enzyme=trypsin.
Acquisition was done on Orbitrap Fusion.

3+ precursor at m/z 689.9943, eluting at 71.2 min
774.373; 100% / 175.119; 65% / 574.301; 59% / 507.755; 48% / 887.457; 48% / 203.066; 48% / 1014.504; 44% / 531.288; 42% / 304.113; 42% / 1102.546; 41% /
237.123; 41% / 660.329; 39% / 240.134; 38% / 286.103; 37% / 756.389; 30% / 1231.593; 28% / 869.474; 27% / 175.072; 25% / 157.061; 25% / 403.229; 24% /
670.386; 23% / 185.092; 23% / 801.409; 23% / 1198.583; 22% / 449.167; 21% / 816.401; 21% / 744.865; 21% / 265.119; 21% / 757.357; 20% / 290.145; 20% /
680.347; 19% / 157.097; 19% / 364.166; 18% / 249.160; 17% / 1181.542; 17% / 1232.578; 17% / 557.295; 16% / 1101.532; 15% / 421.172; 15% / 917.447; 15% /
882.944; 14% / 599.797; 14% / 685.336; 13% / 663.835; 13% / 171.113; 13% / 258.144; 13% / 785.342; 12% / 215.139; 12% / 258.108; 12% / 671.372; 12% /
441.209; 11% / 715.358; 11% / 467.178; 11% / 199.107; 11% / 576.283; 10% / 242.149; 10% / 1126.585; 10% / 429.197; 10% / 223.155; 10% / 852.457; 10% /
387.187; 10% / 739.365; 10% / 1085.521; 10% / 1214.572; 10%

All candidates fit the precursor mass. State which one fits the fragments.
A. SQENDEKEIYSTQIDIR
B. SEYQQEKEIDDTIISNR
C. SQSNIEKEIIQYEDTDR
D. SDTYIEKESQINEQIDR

D
Matches (b and y ions) = 2 for A, 1 for B, 2 for C and 16 for D.

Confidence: 90%
Assigned peaks: 774.373: y6, 175.119: y1, 887.457: y7, 203.066: b2, 531.288: y4, 304.113: b3, 1102.546: y9, 237.123: internal TY-CO, 660.329: y5, 240.134: internal EK-H2O, 286.103: b3-H2O, 1231.593: y10, 175.072: a2, 403.229: y3, 801.409: y13^2, 449.167: b4-H2O, 744.865: y12^2, 265.119: internal TY, 290.145: y2, 680.347: y11^2, 882.944: y14^2, 258.144: internal EK, 258.108: internal EQ, 467.178: b4, 242.149: internal QI, 387.187: internal EKE, 1085.521: y9-NH3, 1214.572: y10-NH3
Probably mixed in: AQKLEGEIPSPTNQPLGC(cam)K (3+), giving 364.166: y3, 574.301: y5, 756.389: b7, 816.401: y7, 869.474: b8, 917.447: y8, 1014.504: y9, 1101.532: y10, 1198.583: y11